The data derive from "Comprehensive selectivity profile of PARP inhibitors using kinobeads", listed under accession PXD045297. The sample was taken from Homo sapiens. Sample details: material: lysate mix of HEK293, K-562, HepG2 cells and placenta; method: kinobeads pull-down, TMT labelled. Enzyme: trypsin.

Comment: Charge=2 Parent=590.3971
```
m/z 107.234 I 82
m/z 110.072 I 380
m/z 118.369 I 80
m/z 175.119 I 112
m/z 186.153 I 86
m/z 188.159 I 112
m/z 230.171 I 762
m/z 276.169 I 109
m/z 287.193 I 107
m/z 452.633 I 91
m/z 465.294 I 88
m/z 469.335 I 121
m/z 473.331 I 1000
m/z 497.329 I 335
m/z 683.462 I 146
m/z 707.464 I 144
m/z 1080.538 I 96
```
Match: [TMT6plex]-GPLPIPK[TMT6plex]
Posterior probability: 0.75
Alternative assignments: -
Observed mass: 1178.780 Da
What each peak is: y2 at 473.331, y4 at 683.462, b1 at 287.193, b3 at 497.329, b5 at 707.464, a3 at 469.335, tag ion at 230.171